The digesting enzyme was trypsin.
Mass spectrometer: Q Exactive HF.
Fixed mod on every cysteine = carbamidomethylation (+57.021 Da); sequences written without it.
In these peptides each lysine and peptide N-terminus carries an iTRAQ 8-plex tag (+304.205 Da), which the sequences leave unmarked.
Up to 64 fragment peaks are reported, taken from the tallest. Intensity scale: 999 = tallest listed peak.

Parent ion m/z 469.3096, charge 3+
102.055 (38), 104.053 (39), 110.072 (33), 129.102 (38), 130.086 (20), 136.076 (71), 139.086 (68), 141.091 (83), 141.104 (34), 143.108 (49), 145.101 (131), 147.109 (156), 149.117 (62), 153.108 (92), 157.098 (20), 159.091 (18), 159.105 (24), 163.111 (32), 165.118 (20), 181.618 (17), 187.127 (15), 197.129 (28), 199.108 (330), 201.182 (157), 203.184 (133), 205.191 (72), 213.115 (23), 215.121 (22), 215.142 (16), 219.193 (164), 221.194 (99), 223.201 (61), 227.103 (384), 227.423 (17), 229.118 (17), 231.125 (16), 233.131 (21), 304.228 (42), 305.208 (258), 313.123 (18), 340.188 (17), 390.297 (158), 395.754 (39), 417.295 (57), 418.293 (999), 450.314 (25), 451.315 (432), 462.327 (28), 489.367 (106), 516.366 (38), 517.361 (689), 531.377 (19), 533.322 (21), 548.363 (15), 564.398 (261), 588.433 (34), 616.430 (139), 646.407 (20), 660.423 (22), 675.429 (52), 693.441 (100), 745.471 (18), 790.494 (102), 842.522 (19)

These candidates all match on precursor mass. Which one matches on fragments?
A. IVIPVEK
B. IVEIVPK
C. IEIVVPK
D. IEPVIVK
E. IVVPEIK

The answer is E, IVVPEIK. The number of matched b and y ions is 3 for A, 5 for B, 4 for C, 2 for D and 9 for E.

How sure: almost certain
What each peak is:
- imm E, 102.06
- internal VP, 197.13
- internal PE-28, 199.11
- internal PE, 227.10
- whole tag, 305.21
- a1, 390.30
- y4^2, 395.75
- b1, 418.29
- y1, 451.32
- a2, 489.37
- b2, 517.36
- y2, 564.40
- a3, 588.43
- b3, 616.43
- y3-18, 675.43
- y3, 693.44
- y4, 790.49
- b5, 842.52